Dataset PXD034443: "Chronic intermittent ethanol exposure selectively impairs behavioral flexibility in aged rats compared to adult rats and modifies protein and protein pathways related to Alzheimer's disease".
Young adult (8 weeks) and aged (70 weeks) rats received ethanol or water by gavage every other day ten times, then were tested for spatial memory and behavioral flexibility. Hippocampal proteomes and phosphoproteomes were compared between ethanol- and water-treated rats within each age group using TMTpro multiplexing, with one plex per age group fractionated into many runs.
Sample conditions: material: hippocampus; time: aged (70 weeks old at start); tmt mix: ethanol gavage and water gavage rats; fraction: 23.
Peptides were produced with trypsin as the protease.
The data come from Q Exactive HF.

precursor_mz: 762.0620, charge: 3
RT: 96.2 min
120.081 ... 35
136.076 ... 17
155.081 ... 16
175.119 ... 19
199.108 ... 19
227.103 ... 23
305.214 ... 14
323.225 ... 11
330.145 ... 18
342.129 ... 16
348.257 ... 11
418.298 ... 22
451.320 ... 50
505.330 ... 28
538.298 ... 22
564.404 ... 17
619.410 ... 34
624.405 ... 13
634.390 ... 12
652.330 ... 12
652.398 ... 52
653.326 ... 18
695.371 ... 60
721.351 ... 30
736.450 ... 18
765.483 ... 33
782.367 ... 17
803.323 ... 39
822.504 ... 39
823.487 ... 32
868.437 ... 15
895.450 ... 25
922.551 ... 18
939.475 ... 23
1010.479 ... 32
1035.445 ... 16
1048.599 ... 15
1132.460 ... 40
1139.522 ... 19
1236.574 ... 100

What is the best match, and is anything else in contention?
1. [TMTpro]-LSFLGPEPEDLEDLYSR - 0.99

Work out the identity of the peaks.
1236.574 [y(10)]; 652.398 [b(3)]; 822.504 [b(5)]; 120.081 [imm F]; 765.483 [b(4)]; 1010.479 [y(8)]; 505.330 [b(2)]; 895.450 [y(7)]; 227.103 [int PE]; 418.298 [b(1)]; 538.298 [y(4)]; 199.108 [int PE-28]; 175.119 [y(1)]; 1139.522 [y(9)]; 653.326 [y(5)]; 136.076 [imm Y]; 782.367 [y(6)]; 155.081 [int GP]; 342.129 [int PED]; 1048.599 [b(7)]; 305.214 [cleaved tag]; 624.405 [a(3)]; 634.390 [b(3)-18]

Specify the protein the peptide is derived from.
26S proteasome regulatory subunit 6B (Psmc4, Q63570), residues 27 to 43.

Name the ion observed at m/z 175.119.
The ion observed at m/z 175.119 is y(1). It represents the last residue (R), charge 1+.